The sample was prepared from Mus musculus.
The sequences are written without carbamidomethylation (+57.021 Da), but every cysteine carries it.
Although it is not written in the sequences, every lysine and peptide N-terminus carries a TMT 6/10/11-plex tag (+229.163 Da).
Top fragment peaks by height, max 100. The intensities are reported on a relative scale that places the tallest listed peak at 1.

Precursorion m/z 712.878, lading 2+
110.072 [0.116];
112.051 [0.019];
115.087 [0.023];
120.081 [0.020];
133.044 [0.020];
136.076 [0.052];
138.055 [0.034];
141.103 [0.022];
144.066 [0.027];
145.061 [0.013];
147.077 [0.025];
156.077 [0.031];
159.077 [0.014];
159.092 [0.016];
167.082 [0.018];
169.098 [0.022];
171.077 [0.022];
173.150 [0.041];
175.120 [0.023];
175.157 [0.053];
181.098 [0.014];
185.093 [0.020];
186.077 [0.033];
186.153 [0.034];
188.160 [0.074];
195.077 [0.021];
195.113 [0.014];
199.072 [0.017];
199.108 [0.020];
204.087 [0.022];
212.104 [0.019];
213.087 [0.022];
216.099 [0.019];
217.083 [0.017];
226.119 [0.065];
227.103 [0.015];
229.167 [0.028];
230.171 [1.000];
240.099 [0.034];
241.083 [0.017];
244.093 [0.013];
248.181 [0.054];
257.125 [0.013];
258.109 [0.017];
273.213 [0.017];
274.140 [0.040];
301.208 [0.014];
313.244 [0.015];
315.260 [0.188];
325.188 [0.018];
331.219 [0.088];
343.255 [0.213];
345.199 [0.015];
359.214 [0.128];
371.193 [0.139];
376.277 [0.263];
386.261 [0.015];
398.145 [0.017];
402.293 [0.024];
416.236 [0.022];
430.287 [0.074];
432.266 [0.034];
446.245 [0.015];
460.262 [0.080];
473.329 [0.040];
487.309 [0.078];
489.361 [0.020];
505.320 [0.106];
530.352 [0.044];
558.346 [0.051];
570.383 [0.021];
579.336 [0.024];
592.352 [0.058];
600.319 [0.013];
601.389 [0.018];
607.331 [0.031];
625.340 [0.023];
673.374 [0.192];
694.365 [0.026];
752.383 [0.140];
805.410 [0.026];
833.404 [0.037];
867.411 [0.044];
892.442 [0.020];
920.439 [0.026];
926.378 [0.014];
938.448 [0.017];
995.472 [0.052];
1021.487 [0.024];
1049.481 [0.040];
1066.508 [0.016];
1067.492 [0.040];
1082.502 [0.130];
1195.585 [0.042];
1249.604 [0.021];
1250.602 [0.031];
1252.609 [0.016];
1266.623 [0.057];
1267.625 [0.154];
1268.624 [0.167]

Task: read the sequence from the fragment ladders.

With m/z 712.878 and charge 2+, the precursor has a neutral mass of 1423.741 Da.

Reading from the C-terminal end, the y series starts at water plus a proton (19.018):
y1 376.277: +357.259 = K(+229.16)
y2 505.320: +129.043 = E
y3 592.352: +87.032 = S
y4 752.383: +160.031 = C(+57.02)
y5 867.411: +115.028 = perhaps D
y6 938.448: +71.037 = A
y7 995.472: +57.024 = G
y8 1082.502: +87.030 = S
Whole peptide (MH+) minus the last y ion: 342.25 = L/I with the terminal +229.16

b ladder as read from the N-terminus, with a proton (1.007) as the base:
b1 343.255: +342.248 = L/I with the terminal +229.16
b2 430.287: +87.032 = S
b3 487.309: +57.022 = G
b4 558.346: +71.037 = A
b5 673.374: +115.028 = perhaps D
b6 833.404: +160.030 = C(+57.02)
b7 920.439: +87.035 = S
b8 1049.481: +129.042 = E
From the end of the b ladder to the whole peptide (MH+, less water): 357.26 = K(+229.16)

Sequence with mass gaps: LSGA{115.028}CSEK. Any L could be I.

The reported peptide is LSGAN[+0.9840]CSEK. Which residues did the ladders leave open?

115.028: N[+0.9840], 115.027 by calculation
Whole peptide: calculated 1423.738 Da, measured 1423.741.

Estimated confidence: 0.99
Annotated peaks: 133.044: Imm-C(cam); 216.099: int SGA; 230.171: cleaved tag; 244.093: int GAN[+0.9840]; 315.260: a1; 343.255: b1; 376.277: y1; 402.293: a2; 430.287: b2; 487.309: b3; 505.320: y2; 530.352: a4; 558.346: b4; 592.352: y3; 673.374: b5; 752.383: y4; 805.410: a6; 833.404: b6; 867.411: y5; 892.442: a7; 920.439: b7; 938.448: y6; 995.472: y7; 1021.487: a8; 1049.481: b8; 1082.502: y8